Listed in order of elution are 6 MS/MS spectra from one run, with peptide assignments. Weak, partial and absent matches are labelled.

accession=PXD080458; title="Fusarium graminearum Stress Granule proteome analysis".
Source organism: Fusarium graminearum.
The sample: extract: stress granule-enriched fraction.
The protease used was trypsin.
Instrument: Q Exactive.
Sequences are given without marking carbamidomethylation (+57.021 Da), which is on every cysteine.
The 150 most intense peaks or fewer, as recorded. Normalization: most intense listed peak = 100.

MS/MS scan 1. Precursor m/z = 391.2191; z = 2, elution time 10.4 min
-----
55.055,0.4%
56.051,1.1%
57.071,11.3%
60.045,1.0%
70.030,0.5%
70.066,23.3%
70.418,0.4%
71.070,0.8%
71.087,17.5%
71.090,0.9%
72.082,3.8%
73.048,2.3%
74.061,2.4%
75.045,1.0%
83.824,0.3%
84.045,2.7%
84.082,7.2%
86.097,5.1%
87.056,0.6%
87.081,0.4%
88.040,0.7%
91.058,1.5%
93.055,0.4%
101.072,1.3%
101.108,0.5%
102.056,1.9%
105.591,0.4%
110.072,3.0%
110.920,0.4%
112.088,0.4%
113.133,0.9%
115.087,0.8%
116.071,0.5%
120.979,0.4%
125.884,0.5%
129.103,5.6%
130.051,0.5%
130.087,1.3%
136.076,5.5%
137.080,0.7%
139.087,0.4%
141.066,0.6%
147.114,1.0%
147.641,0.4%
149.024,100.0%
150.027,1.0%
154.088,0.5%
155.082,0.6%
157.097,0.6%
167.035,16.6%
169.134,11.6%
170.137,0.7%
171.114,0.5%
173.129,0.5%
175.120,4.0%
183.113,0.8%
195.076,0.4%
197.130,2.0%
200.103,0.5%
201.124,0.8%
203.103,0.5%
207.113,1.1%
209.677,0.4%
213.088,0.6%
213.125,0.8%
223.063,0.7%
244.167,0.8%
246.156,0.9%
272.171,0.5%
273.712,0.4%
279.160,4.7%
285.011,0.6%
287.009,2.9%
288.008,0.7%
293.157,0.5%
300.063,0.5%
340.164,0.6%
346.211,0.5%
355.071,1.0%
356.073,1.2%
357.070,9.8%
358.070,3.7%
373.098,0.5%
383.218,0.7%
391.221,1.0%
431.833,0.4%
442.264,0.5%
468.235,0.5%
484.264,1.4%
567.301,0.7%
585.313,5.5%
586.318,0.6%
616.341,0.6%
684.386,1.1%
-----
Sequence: PVTTHAR
Confidence: 75%
Neutral mass: 780.424 Da
Fragment ions: 70.066 -> imm(P), 71.070 -> imm(P) M+1, 72.082 -> imm(V), 74.061 -> imm(T), 110.072 -> imm(H), 112.088 -> imm(R-NH3), 169.134 -> a2, 170.137 -> a2 M+1, 175.120 -> y1, 197.130 -> b2, 246.156 -> y2, 293.157 -> y5^2+, 340.164 -> TTH internal, 383.218 -> y3, 391.221 -> precursor^2+, 484.264 -> y4, 567.301 -> y5-H2O, 585.313 -> y5, 586.318 -> y5 M+1, 684.386 -> y6

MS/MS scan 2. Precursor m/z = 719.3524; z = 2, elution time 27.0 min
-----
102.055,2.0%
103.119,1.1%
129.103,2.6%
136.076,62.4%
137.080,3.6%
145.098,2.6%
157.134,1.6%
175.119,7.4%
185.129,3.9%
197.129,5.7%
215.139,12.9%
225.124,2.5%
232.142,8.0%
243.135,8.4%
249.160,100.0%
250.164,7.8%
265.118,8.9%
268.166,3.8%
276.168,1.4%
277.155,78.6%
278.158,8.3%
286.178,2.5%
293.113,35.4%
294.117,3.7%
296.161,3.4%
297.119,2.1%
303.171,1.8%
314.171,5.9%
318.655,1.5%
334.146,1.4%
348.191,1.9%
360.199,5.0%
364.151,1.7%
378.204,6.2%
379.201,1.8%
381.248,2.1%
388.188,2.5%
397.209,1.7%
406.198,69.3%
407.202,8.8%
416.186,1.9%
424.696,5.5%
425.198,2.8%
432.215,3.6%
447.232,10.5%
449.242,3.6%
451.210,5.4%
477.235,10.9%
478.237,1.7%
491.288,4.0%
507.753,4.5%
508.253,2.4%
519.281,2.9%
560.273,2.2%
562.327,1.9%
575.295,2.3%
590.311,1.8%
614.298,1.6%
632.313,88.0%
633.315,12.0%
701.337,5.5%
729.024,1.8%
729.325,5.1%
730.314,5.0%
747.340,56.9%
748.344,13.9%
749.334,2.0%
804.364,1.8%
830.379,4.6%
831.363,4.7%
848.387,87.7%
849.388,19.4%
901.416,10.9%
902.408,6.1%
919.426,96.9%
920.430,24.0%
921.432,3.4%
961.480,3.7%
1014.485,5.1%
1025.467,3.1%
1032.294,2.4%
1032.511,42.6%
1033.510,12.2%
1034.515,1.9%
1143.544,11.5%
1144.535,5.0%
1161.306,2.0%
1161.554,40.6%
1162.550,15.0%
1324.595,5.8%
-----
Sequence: IYEIATN[+0.9840]GQSQGR
Confidence: 99%
Matched intensity: 93%
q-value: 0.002
Source protein: Uncharacterized protein (FUG_LOCUS35006, A0A2H3FJ89)
Neutral mass: 1436.690 Da
Residues whose order the peaks leave open: I1-Y2
Fragment ions: 102.055 -> imm(E), 136.076 -> imm(Y), 137.080 -> imm(Y) M+1, 157.134 -> IA-CO internal, 175.119 -> y1, 185.129 -> IA internal, 215.139 -> EI-CO internal, 225.124 -> EI-H2O internal, 232.142 -> y2, 243.135 -> EI internal, 249.160 -> a2, 250.164 -> a2 M+1, 265.118 -> YE-CO internal, 268.166 -> IAT-H2O internal, 277.155 -> b2, 278.158 -> b2 M+1, 286.178 -> IAT internal, 293.113 -> YE internal, 294.117 -> YE internal M+1, 296.161 -> EIA-H2O internal, 314.171 -> EIA internal, 360.199 -> y3, 378.204 -> a3, 388.188 -> b3-H2O, 406.198 -> b3, 407.202 -> b3 M+1, 416.186 -> y8-NH3^2+, 424.696 -> y8^2+, 425.198 -> y8^2+ M+1, 447.232 -> y4, 451.210 -> y9-H2O^2+, 477.235 -> YEIA internal, 478.237 -> YEIA internal M+1, 491.288 -> a4, 507.753 -> y10-H2O^2+, 508.253 -> y10-H2O^2+ M+1, 519.281 -> b4, 575.295 -> y5, 614.298 -> y6-H2O, 632.313 -> y6, 633.315 -> y6 M+1, 729.325 -> y7-H2O, 730.314 -> y7-NH3, 747.340 -> y7, 748.344 -> y7 M+1, 830.379 -> y8-H2O, 831.363 -> y8-NH3, 848.387 -> y8, 849.388 -> y8 M+1, 901.416 -> y9-H2O, 919.426 -> y9, 920.430 -> y9 M+1, 921.432 -> y9 M+2, 1032.511 -> y10, 1033.510 -> y10 M+1, 1034.515 -> y10 M+2, 1143.544 -> y11-H2O, 1161.554 -> y11, 1162.550 -> y11 M+1

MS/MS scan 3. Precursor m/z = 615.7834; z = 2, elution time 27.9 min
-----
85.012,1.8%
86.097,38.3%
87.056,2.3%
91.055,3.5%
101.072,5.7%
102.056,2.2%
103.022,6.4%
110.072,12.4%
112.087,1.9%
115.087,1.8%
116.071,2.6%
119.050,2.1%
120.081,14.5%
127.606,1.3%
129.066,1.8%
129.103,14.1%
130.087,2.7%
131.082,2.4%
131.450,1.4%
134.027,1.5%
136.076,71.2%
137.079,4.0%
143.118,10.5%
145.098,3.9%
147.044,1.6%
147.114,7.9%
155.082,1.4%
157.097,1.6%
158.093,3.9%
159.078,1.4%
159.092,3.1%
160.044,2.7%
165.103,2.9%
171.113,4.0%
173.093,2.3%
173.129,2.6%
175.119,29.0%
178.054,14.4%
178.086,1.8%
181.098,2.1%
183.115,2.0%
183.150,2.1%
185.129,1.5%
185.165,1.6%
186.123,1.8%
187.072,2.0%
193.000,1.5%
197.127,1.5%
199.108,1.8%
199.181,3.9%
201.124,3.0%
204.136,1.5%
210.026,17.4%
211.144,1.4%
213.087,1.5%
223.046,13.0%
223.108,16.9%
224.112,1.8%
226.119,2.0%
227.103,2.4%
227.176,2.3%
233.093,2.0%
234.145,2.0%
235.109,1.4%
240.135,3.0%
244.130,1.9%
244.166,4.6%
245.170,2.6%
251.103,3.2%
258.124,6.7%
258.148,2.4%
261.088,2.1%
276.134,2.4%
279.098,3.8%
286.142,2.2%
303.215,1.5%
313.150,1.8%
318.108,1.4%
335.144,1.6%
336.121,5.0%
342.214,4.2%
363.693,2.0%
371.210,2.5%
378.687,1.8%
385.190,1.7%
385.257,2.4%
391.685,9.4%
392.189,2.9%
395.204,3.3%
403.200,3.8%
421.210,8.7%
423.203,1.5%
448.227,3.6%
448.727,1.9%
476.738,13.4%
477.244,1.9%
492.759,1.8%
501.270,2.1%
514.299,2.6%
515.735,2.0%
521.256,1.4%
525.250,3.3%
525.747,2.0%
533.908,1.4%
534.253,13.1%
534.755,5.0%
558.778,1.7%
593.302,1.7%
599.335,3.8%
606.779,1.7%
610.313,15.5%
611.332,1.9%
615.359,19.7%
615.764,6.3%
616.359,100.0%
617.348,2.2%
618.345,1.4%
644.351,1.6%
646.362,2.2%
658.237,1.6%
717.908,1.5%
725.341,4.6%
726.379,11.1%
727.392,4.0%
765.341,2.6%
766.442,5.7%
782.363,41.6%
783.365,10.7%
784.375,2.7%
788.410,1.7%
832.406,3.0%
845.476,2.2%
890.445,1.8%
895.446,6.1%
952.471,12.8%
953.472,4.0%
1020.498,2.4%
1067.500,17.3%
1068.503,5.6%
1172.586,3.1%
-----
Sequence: YN[+0.9840]GIGDCFKR
Confidence: 99%
Matched intensity: 45%
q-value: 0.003
Source protein: ADP/ATP translocase (FUG_LOCUS355984, A0A2H3FKN8)
Neutral mass: 1229.552 Da
Residues whose order the peaks leave open: C7-F8
Fragment ions: 86.097 -> imm(L/I), 112.087 -> imm(R-NH3), 120.081 -> imm(F), 136.076 -> imm(Y), 137.079 -> imm(Y) M+1, 143.118 -> GI-CO internal, 158.093 -> y1-NH3, 171.113 -> GI internal, 175.119 -> y1, 251.103 -> a2, 261.088 -> b2-H2O, 279.098 -> b2, 286.142 -> N[+0.9840]GI internal, 303.215 -> y2, 318.108 -> b3-H2O, 336.121 -> b3, 391.685 -> y6^2+, 392.189 -> y6^2+ M+1, 448.227 -> y7^2+, 448.727 -> y7^2+ M+1, 476.738 -> y8^2+, 477.244 -> y8^2+ M+1, 525.250 -> y9-H2O^2+, 525.747 -> y9-H2O^2+ M+1, 534.253 -> y9^2+, 534.755 -> y9^2+ M+1, 606.779 -> precursor-H2O^2+, 610.313 -> y4, 725.341 -> y5, 765.341 -> y6-NH3, 782.363 -> y6, 783.365 -> y6 M+1, 784.375 -> y6 M+2, 895.446 -> y7, 952.471 -> y8, 953.472 -> y8 M+1, 1067.500 -> y9, 1068.503 -> y9 M+1

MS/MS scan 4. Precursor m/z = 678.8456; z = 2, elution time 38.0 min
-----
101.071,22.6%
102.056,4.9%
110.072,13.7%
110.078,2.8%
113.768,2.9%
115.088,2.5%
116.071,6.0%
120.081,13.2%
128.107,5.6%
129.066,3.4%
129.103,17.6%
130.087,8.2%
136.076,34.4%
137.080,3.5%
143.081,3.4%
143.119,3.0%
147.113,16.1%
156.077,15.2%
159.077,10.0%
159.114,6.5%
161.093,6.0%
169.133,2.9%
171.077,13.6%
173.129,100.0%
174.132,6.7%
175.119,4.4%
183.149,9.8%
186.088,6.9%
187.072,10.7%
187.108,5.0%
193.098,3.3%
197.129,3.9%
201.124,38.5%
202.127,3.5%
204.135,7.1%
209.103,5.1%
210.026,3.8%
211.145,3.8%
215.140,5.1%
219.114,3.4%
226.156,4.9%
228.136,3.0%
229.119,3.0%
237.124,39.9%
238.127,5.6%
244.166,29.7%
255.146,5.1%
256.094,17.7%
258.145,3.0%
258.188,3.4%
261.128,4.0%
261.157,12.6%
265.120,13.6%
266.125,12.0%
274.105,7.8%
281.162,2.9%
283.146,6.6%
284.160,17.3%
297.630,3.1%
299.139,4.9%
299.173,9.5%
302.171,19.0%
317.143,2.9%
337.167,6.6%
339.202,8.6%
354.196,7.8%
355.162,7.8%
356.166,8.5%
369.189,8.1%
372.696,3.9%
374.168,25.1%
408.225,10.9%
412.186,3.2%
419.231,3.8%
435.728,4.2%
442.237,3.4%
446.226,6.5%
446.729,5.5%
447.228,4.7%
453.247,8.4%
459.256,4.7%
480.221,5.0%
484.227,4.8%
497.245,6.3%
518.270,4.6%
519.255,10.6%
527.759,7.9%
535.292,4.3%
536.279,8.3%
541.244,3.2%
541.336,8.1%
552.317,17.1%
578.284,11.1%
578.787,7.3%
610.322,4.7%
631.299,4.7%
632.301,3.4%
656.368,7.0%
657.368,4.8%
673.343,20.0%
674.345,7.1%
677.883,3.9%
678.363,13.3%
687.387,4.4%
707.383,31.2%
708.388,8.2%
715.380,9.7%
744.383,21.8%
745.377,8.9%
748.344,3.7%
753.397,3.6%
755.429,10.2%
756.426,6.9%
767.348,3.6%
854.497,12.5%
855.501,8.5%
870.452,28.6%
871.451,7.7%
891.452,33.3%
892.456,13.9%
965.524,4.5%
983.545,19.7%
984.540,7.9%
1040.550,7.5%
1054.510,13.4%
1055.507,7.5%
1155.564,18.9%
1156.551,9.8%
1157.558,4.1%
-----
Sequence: SITYFAHQFGGK as its M+1 isotope
Confidence: 99%
Matched intensity: 50%
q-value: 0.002
Source protein: ACT domain-containing protein (FUG_LOCUS356271, A0A2H3FG69)
Neutral mass: 1355.677 Da (M+1 peak)
Residues whose order the peaks leave open: S1-I2
Fragment ions: 101.071 -> imm(Q), 110.072 -> imm(H), 120.081 -> imm(F), 129.103 -> y1-H2O, 130.087 -> y1-NH3, 136.076 -> imm(Y), 137.080 -> imm(Y) M+1, 147.113 -> y1, 173.129 -> a2, 174.132 -> a2 M+1, 187.108 -> y2-NH3, 197.129 -> IT-H2O internal, 201.124 -> b2, 202.127 -> b2 M+1, 204.135 -> y2, 209.103 -> AH internal, 215.140 -> IT internal, 219.114 -> FA internal, 237.124 -> TY-CO internal, 238.127 -> TY-CO internal M+1, 261.157 -> y3, 265.120 -> TY internal, 266.125 -> HQ internal, 284.160 -> b3-H2O, 302.171 -> b3, 372.696 -> y7^2+, 408.225 -> y4, 412.186 -> TYF internal, 446.226 -> y8^2+, 446.729 -> y8^2+ M+1, 447.228 -> y8^2+ M+2, 519.255 -> y5-NH3, 527.759 -> y9^2+, 536.279 -> y5, 578.284 -> y10^2+, 578.787 -> y10^2+ M+1, 673.343 -> y6, 674.345 -> y6 M+1, 744.383 -> y7, 891.452 -> y8, 892.456 -> y8 M+1, 1054.510 -> y9, 1055.507 -> y9 M+1, 1155.564 -> y10

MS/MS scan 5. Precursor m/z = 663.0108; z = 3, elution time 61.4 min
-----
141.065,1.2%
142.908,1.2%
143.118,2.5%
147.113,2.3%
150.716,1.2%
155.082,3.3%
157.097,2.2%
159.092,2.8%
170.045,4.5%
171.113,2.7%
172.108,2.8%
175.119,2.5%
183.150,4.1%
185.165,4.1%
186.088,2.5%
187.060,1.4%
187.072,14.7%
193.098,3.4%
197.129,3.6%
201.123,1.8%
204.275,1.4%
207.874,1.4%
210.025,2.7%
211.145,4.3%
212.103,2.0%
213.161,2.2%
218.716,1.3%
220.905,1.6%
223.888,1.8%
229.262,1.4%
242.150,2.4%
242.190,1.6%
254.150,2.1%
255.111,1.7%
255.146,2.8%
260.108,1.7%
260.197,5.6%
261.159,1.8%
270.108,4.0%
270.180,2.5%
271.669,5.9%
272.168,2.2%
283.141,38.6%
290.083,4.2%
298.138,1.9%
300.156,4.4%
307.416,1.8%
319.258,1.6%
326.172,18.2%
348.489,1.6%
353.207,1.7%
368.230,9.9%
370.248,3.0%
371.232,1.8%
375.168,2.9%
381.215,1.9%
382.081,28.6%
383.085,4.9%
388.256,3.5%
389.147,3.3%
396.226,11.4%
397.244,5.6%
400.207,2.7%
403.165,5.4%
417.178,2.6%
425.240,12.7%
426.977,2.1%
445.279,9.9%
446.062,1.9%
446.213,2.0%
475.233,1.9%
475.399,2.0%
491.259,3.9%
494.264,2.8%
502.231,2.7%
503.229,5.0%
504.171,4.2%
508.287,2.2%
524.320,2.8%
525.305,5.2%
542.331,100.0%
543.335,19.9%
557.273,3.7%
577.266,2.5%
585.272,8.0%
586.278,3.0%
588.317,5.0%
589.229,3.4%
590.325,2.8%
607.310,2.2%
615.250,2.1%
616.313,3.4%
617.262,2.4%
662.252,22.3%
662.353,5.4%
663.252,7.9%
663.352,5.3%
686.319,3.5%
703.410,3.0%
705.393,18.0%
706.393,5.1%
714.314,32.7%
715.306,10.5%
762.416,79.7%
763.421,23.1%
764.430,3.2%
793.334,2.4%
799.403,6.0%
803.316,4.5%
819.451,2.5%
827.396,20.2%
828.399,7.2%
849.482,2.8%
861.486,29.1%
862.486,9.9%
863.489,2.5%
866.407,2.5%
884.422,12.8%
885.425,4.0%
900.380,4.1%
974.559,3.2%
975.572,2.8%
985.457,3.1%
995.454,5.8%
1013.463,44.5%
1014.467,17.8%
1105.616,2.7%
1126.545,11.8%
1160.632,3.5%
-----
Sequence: PLDVCEIGELVGYPGQIK
Confidence: 99%
Matched intensity: 73%
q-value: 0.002
Neutral mass: 1986.011 Da
Peptide ends: one end was not made by the enzyme
Residues whose order the peaks leave open: P1-L2
Fragment ions: 143.118 -> IG-CO internal, 147.113 -> y1, 155.082 -> PG internal, 157.097 -> VG internal, 171.113 -> IG internal, 183.150 -> a2, 185.165 -> LV-CO internal, 186.088 -> GQ internal, 187.072 -> GE internal, 211.145 -> b2, 213.161 -> LV internal, 242.150 -> QI internal, 260.108 -> VC internal, 260.197 -> y2, 270.180 -> LVG internal, 271.669 -> y5^2+, 272.168 -> y5^2+ M+1, 283.141 -> PGQ internal, 290.083 -> CE internal, 300.156 -> EIG internal, 326.172 -> b3, 370.248 -> y3-H2O, 371.232 -> y3-NH3, 375.168 -> GYPG internal, 388.256 -> y3, 389.147 -> VCE internal, 396.226 -> PGQI internal, 397.244 -> a4, 403.165 -> CEI internal, 425.240 -> b4, 445.279 -> y4, 502.231 -> VCEI internal, 525.305 -> y5-NH3, 542.331 -> y5, 543.335 -> y5 M+1, 557.273 -> a5, 585.272 -> b5, 586.278 -> b5 M+1, 686.319 -> a6, 705.393 -> y6, 706.393 -> y6 M+1, 714.314 -> b6, 762.416 -> y7, 763.421 -> y7 M+1, 764.430 -> y7 M+2, 799.403 -> a7, 827.396 -> b7, 828.399 -> b7 M+1, 861.486 -> y8, 862.486 -> y8 M+1, 863.489 -> y8 M+2, 866.407 -> b8-H2O, 884.422 -> b8, 885.425 -> b8 M+1, 995.454 -> b9-H2O, 1013.463 -> b9, 1014.467 -> b9 M+1, 1126.545 -> b10, 1160.632 -> y11

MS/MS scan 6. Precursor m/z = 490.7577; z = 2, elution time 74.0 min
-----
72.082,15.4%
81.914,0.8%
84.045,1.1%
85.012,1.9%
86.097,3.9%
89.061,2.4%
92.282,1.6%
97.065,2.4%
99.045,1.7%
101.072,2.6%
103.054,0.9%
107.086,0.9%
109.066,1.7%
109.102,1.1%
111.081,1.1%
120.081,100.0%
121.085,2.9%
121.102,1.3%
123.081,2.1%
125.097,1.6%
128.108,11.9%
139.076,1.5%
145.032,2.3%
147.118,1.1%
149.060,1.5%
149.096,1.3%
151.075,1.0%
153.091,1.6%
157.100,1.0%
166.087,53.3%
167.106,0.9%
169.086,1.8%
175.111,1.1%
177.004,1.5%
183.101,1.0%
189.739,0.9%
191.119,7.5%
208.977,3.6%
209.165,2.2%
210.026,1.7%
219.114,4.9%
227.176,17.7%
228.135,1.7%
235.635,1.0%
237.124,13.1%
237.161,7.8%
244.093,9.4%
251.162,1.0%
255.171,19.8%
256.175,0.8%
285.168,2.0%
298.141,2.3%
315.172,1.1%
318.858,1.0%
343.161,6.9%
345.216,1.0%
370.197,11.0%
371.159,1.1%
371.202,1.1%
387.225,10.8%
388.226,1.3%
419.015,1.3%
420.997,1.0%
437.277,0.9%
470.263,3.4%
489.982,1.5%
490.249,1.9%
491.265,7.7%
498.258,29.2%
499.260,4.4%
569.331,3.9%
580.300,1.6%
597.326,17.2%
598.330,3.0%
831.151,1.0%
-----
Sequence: [+42.0106]-LVDQVFAF
Confidence: 85%
Matched intensity: 79%
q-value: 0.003
Source protein: NADH-cytochrome b5 reductase (FUG_LOCUS245042, A0A2H3FXS3)
Neutral mass: 979.501 Da
Residues whose order the peaks leave open: L1-V2
Fragment ions: 72.082 -> imm(V), 84.045 -> imm(Q-NH3), 86.097 -> imm(L/I), 101.072 -> imm(Q), 120.081 -> imm(F), 121.085 -> imm(F) M+1, 128.108 -> a1, 166.087 -> y1, 219.114 -> y2-H2O, 227.176 -> a2, 228.135 -> QV internal, 237.124 -> y2, 237.161 -> b2-H2O, 244.093 -> DQ internal, 255.171 -> b2, 256.175 -> b2 M+1, 343.161 -> VDQ internal, 370.197 -> b3, 371.202 -> b3 M+1, 470.263 -> a4, 498.258 -> b4, 499.260 -> b4 M+1, 569.331 -> a5, 580.300 -> b5-NH3, 597.326 -> b5, 598.330 -> b5 M+1